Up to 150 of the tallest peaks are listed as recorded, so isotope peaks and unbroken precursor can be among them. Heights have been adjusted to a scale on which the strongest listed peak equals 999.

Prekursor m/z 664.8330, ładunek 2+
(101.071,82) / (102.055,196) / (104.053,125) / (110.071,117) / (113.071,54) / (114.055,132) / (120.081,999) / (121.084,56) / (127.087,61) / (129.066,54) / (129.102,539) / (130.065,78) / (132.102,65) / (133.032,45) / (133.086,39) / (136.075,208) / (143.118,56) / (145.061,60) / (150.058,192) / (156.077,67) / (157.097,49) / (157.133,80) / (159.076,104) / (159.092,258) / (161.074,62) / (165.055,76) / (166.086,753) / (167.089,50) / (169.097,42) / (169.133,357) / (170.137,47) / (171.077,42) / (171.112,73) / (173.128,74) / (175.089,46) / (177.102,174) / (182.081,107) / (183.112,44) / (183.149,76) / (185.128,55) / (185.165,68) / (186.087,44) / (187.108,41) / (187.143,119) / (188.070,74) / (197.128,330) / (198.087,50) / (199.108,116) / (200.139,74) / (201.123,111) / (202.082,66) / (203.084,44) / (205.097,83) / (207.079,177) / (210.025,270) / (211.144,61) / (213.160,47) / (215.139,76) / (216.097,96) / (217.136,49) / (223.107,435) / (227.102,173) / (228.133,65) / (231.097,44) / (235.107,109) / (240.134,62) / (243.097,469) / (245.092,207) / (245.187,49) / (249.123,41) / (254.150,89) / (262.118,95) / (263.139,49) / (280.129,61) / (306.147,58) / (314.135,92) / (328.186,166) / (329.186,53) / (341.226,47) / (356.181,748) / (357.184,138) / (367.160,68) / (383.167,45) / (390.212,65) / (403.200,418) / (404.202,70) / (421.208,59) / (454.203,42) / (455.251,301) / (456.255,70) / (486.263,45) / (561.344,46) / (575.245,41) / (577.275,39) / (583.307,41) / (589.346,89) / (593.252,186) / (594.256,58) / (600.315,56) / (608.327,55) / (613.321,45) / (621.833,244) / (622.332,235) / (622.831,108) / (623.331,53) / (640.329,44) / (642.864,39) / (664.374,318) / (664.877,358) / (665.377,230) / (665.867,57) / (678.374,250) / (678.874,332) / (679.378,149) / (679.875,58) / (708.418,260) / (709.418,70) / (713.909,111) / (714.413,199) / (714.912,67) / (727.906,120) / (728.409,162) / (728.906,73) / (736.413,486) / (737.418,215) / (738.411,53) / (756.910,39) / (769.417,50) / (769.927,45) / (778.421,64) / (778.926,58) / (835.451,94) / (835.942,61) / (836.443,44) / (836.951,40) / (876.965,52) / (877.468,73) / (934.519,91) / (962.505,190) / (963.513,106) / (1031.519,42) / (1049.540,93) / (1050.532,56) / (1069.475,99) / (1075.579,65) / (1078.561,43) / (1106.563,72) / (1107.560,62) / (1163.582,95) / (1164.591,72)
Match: ALRTFFPESGGF, probability 0.99
Modifications: none
Molecular formula: C63H89N15O17
Calculated monoisotopic mass: 1327.6561 Da
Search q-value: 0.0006
Protein match: Plexin-C1 (PLXNC1, O60486)
Location: 1022-1033
Species: Homo sapiens
Observed mass: 1327.651 Da
Residues whose order the peaks leave open: A1-L2, T4-F5, P7-E8
Matched peaks: 166.09 (y(1)), 223.11 (y(2)), 280.13 (y(3)), 367.16 (y(4)), 593.25 (y(6)), 185.13 (b(2)), 341.23 (b(3)), 589.35 (b(5)), 736.41 (b(6)), 962.51 (b(8)), 1049.54 (b(9)), 1106.56 (b(10)), 1163.58 (b(11)), 205.10 (y(2)-H2O), 262.12 (y(3)-H2O), 575.25 (y(6)-H2O), 1031.52 (b(9)-H2O), 157.13 (a(2)), 708.42 (a(6)), 934.52 (a(8)), 1078.56 (a(10)), 202.08 (internal SGG), 314.14 (internal PES), 102.06 (Imm-E), 120.08 (Imm-F), 121.08 (Imm-F isotope), 167.09 (y(1) isotope), 594.26 (y(6) isotope), 709.42 (a(6) isotope), 737.42 (b(6) isotope), 963.51 (b(8) isotope), 1107.56 (b(10) isotope), 1164.59 (b(11) isotope)

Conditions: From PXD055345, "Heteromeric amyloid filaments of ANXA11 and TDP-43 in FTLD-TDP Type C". The material is from Homo sapiens. Conditions of this sample: material: prefrontal cortex, sarkosyl-insoluble filament extract; clinical group: FTLD-TDP type C; extract: sarkosyl-insoluble, chymotrypsin digest; fraction: 2. Protease: chymotrypsin. Measured on Q Exactive Plus (HCD).